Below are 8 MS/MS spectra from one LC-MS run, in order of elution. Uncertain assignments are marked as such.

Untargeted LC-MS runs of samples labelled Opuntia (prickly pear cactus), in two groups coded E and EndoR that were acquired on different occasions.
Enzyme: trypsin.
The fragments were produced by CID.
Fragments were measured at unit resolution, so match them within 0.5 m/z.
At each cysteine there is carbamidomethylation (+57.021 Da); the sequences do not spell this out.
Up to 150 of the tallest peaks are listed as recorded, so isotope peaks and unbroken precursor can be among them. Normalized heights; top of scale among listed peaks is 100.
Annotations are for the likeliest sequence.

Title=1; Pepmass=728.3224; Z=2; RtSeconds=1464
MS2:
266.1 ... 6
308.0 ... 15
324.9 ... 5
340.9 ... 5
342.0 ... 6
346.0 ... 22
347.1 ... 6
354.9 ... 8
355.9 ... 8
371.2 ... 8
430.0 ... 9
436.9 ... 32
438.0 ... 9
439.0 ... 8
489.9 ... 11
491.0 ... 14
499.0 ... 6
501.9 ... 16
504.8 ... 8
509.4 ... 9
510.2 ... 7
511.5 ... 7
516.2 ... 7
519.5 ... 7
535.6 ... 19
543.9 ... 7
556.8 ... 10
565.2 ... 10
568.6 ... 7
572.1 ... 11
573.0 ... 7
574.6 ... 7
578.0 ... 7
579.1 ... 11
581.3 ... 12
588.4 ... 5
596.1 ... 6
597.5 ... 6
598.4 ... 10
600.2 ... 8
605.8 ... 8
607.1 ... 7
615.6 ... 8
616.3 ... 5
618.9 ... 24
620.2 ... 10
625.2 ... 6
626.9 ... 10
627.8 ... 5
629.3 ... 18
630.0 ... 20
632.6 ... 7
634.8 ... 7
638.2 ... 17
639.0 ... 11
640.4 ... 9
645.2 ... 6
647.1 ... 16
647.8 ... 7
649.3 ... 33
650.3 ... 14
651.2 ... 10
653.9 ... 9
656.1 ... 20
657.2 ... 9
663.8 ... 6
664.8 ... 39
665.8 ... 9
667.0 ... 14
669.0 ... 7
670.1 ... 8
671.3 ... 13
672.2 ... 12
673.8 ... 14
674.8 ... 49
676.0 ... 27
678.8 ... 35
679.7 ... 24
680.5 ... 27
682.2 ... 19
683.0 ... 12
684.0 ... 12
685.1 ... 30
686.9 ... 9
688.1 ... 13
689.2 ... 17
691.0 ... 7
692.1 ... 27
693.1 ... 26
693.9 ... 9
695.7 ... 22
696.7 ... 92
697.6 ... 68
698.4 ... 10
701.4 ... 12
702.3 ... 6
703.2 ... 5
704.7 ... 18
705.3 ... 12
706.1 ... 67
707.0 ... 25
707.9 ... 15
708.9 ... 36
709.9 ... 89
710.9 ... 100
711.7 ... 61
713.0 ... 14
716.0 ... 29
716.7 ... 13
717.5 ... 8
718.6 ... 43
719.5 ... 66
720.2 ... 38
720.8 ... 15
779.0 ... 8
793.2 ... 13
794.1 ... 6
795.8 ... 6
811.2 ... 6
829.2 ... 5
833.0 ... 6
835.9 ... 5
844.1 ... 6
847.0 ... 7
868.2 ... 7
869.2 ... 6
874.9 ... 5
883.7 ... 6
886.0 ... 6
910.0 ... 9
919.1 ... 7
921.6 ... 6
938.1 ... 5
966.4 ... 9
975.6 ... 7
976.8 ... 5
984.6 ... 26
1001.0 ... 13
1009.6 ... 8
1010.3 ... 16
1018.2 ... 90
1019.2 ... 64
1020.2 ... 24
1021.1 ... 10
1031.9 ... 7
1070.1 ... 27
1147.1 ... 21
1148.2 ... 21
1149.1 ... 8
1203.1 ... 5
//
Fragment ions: none made
Leading candidate: unknown

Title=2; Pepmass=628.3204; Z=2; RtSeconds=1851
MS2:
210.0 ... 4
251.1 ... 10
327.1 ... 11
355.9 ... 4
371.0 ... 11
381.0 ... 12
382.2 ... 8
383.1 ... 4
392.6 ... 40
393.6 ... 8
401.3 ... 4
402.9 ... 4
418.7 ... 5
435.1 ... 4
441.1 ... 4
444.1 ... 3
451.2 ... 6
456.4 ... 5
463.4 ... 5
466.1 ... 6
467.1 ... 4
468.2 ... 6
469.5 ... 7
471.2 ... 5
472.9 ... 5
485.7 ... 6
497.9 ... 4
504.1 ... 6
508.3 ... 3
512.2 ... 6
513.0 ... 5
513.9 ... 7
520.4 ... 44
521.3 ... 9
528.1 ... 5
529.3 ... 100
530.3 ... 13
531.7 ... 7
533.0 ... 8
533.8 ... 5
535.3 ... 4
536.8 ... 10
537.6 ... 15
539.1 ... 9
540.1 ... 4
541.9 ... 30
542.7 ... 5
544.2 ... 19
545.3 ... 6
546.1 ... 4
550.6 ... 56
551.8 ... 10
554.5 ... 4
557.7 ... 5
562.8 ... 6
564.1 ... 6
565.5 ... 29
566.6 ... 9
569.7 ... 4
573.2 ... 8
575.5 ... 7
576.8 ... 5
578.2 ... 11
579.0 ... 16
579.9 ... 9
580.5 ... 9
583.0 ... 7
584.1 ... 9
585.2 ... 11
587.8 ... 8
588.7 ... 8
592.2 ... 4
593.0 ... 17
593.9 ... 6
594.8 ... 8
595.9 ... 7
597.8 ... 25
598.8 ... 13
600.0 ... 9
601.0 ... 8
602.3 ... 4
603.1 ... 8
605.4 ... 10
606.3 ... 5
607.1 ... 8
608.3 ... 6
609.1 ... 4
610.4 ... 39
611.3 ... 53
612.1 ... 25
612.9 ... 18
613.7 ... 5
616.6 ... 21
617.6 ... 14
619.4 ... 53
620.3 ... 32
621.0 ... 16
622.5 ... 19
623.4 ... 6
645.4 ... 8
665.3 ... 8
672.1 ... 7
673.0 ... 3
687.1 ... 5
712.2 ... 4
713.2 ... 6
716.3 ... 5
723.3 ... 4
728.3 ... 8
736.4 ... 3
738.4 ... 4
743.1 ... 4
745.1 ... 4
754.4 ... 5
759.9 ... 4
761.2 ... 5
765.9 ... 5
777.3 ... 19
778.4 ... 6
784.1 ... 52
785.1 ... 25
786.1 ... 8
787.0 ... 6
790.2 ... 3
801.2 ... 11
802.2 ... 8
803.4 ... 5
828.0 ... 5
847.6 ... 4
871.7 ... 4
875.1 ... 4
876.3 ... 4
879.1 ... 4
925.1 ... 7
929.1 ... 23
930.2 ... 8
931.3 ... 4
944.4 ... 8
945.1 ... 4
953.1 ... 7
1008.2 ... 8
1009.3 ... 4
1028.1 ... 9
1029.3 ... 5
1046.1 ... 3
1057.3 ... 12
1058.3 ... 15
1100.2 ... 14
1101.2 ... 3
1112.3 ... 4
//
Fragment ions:
381.0: y3 +SFK
544.2: y4 +Y
529.3: y8^2
579.0: y9^2 +V
327.1: b3 +VVQ
584.1: b5 +QE
619.4: parent-18^2
545.3: y4 isotope
Leading candidate: VVQQEQYSFK
Estimated confidence: 0.65
Other possibilities: n/a

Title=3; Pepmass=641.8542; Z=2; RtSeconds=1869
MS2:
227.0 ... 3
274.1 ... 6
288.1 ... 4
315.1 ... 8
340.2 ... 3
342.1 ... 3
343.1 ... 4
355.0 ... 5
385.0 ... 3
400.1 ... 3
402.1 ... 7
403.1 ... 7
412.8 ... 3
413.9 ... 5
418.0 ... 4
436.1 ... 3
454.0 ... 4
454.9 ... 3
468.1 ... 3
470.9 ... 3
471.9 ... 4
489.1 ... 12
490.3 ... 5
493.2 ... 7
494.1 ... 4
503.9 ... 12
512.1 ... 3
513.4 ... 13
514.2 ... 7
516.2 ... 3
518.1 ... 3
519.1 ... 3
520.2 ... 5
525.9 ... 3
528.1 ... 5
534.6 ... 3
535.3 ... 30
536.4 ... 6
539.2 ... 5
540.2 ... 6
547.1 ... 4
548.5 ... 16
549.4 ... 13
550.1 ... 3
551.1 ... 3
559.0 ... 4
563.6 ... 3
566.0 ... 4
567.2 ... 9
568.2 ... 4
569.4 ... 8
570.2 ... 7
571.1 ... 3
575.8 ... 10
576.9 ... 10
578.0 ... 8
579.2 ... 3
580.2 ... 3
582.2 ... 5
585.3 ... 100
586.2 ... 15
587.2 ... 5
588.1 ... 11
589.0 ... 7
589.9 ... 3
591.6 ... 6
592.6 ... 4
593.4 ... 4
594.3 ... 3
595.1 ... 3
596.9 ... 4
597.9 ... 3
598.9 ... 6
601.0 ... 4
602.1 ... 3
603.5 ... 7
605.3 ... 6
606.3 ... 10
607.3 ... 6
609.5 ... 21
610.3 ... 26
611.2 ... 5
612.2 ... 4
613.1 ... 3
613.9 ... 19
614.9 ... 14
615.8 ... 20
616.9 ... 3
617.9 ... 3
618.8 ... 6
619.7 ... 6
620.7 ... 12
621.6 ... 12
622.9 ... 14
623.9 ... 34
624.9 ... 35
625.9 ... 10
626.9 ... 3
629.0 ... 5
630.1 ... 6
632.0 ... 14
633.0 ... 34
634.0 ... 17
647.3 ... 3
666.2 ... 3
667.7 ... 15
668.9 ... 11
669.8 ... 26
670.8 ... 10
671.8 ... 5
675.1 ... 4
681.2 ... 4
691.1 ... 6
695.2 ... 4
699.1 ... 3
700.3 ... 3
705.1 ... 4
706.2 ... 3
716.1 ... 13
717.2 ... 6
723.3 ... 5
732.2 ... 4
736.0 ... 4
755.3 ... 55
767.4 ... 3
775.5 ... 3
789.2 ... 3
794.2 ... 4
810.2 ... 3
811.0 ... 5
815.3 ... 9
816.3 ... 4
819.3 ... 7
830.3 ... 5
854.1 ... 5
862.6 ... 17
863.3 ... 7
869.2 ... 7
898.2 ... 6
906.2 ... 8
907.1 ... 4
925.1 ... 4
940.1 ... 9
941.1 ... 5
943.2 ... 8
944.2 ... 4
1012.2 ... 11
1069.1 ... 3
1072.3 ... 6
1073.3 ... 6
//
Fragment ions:
315.1: y3 +PAK
489.1: y5 +SS
588.1: y6 +V
815.3: y8 +VQ
585.3: y11^2 +PEQ
340.2: b3 +IPE
567.2: b5 +QV
633.0: parent-18^2
490.3: y5 isotope
568.2: b5 isotope
816.3: y8 isotope
Leading candidate: IPEQVQVSSPAK
Estimated confidence: 0.95
Other possibilities: n/a
Intensity explained: 16% | Residues the ladder does not order: P2-E3, P10-K12

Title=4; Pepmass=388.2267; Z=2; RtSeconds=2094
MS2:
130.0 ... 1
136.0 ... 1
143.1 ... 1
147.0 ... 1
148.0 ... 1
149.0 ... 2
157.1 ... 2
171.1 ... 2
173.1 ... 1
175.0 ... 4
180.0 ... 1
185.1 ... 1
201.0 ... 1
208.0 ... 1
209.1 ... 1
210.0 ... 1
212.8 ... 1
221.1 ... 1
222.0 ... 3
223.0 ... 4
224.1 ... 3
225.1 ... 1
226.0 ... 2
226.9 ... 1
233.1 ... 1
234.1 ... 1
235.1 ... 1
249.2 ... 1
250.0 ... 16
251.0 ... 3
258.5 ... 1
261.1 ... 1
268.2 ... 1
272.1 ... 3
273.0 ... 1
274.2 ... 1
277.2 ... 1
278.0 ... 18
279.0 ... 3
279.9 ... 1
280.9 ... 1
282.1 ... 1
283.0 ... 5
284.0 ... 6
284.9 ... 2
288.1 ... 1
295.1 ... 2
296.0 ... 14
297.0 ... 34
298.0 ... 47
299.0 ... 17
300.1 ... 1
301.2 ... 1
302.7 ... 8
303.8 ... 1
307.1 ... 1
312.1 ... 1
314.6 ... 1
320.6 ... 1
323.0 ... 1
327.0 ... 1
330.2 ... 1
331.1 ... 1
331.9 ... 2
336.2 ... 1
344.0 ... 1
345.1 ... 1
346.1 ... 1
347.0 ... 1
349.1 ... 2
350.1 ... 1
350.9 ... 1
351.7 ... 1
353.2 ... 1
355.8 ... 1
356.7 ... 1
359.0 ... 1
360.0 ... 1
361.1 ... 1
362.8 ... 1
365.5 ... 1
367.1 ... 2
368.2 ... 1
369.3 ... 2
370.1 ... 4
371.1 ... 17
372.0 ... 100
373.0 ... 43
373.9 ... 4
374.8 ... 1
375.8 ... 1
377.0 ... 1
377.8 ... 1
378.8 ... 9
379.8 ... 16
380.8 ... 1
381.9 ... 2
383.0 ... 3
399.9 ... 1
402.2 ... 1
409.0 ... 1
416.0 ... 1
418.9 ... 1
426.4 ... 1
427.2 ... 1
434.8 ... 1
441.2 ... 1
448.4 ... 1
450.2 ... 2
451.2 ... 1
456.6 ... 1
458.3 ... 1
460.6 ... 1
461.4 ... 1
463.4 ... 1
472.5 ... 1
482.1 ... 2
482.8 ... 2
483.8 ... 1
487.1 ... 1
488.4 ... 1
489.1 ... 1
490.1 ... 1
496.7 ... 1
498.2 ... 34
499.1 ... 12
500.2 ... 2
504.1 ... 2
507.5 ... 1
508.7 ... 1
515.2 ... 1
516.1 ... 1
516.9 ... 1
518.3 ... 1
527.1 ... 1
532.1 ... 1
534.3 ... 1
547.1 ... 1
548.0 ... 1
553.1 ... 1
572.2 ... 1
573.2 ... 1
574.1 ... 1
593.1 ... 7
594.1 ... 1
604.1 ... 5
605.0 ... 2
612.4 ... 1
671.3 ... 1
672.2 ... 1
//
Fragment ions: none made
Leading candidate: unidentified

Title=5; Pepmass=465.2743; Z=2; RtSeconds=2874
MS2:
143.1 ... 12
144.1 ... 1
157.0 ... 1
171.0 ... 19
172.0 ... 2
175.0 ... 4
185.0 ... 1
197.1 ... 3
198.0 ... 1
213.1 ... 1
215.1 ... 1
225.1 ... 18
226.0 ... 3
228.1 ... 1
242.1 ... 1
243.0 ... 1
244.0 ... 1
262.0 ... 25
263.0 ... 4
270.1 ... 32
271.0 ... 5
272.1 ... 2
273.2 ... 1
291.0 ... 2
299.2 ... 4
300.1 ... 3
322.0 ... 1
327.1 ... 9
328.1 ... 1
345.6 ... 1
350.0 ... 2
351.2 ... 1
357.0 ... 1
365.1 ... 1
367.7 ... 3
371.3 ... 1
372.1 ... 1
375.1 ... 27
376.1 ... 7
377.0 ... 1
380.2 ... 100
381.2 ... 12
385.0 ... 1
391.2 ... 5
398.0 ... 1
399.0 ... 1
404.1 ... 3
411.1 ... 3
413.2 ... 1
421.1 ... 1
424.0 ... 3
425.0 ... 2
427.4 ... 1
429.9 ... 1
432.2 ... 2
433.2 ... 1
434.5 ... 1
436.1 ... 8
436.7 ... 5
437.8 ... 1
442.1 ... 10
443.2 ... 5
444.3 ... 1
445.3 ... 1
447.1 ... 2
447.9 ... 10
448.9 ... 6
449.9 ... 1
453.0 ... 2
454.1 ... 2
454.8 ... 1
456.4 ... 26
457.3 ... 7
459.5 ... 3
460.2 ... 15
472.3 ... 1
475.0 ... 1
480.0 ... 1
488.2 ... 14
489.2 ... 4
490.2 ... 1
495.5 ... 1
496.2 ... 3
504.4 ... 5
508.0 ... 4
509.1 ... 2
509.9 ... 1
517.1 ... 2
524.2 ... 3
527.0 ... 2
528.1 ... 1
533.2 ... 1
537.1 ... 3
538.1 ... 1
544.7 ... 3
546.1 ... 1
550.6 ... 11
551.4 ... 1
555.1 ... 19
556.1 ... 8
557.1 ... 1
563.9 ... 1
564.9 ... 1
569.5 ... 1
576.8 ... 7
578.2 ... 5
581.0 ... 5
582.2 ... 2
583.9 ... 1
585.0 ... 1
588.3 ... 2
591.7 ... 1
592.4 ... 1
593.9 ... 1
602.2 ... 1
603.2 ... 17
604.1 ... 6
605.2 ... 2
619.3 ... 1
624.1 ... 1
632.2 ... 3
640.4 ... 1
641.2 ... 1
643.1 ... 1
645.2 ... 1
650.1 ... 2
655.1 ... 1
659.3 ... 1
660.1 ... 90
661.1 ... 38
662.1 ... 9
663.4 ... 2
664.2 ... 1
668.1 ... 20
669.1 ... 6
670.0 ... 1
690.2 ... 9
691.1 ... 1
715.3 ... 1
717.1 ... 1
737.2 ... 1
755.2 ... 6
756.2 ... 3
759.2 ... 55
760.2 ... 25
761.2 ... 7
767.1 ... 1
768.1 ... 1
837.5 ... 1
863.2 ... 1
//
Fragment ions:
175.0: y1 +R
262.0: y2 +S
375.1: y3 +I
488.2: y4 +I
603.2: y5 +D
660.1: y6 +G
759.2: y7 +V
380.2: y7^2
171.0: b2 +GL
270.1: b3 +V
327.1: b4 +G
442.1: b5 +D
555.1: b6 +I
668.1: b7 +I
424.0: b5-18
537.1: b6-18
143.1: a2
456.4: parent-18^2
376.1: y3 isotope
489.2: y4 isotope
538.1: b6-18 isotope
556.1: b6 isotope
604.1: y5 isotope
661.1: y6 isotope
669.1: b7 isotope
760.2: y7 isotope
Leading candidate: GLVGDIISR
Estimated confidence: 0.98
Other possibilities: n/a
Intensity explained: 66% | Residues the ladder does not order: G1-L2

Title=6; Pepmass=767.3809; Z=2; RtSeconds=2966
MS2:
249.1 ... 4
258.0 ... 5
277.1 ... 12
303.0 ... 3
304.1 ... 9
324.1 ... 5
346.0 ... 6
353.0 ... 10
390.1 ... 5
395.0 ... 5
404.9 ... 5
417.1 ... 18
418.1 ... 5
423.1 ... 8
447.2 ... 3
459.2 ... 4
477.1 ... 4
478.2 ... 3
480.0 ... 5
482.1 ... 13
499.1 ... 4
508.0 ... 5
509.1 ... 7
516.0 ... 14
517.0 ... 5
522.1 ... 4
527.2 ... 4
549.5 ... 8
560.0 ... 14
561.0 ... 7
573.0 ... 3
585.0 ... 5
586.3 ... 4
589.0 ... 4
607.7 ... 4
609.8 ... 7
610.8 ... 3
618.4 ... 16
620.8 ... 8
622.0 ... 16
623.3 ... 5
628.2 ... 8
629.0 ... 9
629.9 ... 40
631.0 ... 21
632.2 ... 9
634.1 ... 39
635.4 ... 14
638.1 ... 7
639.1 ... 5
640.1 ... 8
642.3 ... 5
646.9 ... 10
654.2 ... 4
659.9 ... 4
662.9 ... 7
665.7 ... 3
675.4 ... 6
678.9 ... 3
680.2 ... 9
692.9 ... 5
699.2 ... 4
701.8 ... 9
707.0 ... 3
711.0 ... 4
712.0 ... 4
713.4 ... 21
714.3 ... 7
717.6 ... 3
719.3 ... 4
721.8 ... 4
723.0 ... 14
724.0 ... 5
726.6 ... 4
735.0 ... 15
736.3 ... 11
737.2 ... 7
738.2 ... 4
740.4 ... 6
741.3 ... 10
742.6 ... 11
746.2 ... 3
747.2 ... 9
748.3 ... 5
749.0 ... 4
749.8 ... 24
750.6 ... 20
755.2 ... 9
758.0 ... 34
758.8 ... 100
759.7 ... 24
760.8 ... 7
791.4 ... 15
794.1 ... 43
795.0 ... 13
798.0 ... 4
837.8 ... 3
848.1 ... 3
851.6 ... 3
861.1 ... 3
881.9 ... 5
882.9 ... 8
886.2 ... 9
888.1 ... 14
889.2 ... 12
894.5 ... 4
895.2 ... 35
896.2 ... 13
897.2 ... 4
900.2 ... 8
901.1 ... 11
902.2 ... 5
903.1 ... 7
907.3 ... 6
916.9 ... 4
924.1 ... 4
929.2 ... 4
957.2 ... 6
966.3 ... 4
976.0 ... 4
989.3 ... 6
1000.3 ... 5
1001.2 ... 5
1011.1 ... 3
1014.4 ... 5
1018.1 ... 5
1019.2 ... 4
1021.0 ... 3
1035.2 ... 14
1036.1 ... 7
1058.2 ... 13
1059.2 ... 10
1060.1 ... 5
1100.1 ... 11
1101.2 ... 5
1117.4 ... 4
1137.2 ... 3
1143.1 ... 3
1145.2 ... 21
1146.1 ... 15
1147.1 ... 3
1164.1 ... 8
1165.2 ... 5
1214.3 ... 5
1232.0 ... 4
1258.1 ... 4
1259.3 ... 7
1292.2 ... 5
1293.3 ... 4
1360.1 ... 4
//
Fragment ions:
304.1: y2 +ER
417.1: y3 +L
516.0: y4 +V
888.1: y7 +QED
1035.2: y8 +F
1164.1: y9 +E
903.1: b7
1117.4: b9 +DV
353.0: b3-17
482.1: b4-17
629.0: b5-17
886.2: b7-17
1001.2: b8-17
1100.1: b9-17
758.0: parent-18^2
418.1: y3 isotope
517.0: y4 isotope
1036.1: y8 isotope
1101.2: b9-17 isotope
1165.2: y9 isotope
Leading candidate: QIQEFQEDVLER
Estimated confidence: 0.98
Other possibilities: n/a
Intensity explained: 16% | Residues the ladder does not order: Q1-Q3, Q6-E7, E11-R12

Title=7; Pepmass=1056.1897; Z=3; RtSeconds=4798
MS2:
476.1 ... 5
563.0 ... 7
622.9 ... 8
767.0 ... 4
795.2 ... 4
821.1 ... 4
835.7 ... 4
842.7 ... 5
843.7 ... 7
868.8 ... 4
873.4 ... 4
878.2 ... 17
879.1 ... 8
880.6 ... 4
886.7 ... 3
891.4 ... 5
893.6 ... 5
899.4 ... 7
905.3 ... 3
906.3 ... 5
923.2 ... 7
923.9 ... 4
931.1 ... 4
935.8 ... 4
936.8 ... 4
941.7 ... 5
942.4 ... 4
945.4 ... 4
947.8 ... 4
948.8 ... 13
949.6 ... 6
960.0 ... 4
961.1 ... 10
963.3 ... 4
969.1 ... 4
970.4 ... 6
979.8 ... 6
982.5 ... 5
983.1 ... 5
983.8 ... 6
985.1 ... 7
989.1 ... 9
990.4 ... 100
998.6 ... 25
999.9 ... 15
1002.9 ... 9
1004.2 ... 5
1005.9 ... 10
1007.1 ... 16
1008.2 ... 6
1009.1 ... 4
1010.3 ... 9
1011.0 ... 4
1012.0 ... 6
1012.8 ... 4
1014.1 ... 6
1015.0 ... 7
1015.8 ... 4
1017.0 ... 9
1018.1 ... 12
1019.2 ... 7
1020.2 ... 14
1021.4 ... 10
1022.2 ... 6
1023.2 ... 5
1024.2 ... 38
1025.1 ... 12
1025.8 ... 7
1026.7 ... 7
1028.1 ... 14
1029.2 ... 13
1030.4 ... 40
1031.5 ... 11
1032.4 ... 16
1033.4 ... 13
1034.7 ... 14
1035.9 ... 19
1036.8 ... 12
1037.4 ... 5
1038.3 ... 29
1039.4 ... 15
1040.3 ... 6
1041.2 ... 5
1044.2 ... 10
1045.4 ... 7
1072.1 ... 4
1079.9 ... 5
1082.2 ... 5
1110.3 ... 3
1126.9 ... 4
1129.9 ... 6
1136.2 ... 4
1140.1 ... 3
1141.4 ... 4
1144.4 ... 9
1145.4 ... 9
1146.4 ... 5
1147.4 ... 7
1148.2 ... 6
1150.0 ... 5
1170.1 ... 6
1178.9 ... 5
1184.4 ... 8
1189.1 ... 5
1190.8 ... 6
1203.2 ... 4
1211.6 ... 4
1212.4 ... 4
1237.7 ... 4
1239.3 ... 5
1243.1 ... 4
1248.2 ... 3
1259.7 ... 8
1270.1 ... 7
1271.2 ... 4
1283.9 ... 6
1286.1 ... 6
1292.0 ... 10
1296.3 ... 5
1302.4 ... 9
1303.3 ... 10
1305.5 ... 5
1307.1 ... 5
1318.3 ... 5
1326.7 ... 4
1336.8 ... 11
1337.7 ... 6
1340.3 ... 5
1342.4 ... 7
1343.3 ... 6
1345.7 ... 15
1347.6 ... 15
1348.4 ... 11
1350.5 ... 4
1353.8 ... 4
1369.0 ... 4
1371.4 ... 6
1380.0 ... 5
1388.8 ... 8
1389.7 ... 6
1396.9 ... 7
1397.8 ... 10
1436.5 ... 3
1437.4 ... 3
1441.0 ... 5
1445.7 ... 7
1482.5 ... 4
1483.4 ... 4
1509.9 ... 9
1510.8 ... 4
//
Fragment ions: none made
Leading candidate: unassigned

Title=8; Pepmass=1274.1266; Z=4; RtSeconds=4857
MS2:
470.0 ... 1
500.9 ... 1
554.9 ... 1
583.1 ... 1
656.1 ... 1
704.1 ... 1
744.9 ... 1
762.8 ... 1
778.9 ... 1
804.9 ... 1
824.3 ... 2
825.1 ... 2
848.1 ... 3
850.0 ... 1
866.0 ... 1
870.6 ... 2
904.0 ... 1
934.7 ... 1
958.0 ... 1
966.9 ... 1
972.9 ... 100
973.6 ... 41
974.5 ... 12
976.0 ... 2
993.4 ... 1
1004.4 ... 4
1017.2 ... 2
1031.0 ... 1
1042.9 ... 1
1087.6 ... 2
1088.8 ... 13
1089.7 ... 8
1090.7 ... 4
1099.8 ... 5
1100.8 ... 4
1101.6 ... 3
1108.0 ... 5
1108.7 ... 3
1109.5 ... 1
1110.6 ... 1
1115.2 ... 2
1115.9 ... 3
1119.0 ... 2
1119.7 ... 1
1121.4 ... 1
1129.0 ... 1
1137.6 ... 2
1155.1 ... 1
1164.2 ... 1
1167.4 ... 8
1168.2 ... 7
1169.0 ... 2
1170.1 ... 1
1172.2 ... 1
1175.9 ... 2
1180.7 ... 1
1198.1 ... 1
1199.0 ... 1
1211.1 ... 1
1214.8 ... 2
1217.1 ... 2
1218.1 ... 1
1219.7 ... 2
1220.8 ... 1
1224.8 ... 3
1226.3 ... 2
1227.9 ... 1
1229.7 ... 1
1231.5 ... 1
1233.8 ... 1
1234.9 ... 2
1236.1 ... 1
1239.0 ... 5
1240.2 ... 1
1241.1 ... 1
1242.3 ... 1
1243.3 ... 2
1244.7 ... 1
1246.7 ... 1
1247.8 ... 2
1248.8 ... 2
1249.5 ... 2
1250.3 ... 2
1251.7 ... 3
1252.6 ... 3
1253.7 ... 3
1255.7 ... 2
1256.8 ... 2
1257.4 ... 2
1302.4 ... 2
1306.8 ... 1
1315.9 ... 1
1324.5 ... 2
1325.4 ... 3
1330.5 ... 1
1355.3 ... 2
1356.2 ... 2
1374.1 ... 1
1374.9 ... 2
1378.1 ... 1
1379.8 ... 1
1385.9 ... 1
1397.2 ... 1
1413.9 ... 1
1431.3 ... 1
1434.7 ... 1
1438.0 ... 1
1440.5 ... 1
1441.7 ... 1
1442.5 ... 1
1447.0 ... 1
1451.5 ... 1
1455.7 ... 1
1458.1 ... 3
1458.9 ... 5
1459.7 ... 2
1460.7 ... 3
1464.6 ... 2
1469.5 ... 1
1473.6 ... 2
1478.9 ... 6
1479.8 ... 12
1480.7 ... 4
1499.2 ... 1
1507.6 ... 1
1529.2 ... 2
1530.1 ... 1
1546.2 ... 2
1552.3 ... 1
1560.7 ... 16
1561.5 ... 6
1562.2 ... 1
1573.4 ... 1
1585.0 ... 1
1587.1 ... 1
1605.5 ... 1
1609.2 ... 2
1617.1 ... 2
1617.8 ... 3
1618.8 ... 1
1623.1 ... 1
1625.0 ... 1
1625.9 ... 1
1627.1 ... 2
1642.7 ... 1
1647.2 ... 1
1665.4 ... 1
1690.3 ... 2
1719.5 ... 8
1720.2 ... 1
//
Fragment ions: none made
Leading candidate: unidentified